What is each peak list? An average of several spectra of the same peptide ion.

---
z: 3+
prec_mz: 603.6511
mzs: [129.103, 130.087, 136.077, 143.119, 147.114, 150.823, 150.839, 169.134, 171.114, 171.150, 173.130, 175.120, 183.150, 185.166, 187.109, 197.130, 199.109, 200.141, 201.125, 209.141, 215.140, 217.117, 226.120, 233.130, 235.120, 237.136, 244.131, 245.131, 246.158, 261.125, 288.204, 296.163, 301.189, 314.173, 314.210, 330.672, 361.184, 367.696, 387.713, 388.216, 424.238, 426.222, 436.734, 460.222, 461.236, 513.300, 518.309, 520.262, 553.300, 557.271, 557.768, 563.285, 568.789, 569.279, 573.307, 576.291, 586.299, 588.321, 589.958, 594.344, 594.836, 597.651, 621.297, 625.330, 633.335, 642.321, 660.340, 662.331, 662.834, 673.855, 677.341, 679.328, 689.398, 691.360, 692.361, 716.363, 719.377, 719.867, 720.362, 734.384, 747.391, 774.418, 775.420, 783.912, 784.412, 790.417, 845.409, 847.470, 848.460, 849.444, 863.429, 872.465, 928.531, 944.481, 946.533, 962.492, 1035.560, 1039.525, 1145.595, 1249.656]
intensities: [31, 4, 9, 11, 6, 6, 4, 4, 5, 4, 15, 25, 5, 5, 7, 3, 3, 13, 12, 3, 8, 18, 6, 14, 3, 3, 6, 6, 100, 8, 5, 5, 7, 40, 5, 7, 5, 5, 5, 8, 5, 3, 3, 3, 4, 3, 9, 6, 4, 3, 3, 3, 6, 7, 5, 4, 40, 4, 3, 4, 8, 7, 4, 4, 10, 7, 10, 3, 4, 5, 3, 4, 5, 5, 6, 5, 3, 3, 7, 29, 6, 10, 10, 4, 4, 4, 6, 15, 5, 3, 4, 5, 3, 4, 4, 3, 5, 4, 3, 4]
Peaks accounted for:
  734.384 b6
  175.120 y1
  847.470 y7
  633.335 y5
  136.077 Y immonium
  518.309 y4
  215.140 a2
  597.651 precursor-H2O(3+)
  845.409 b7-H2O
  367.696 b6(2+)
  848.460 y7 M+1
  716.363 b6-H2O
  314.210 internal VLT
  424.238 y7(2+)
  944.481 b8-H2O
  946.533 y8
  863.429 b7
  784.412 y13(2+) M+1
  553.300 b5-H2O
  783.912 y13(2+)
  719.867 y12(2+)
  928.531 y8-H2O
  962.492 b8
Peptide call: EIKEAYEVLTDSQKR (confident, 99%)
PTMs: none
Calculated monoisotopic mass: 1807.9316 Da
Explained intensity: 22%
Cleavages seen: 8 of 14
Stretches of unproven order: E1-I2, E4-Y6, L9-T10, S12-K14

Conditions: Source organism: Escherichia coli. Fragmentation was carried out by HCD.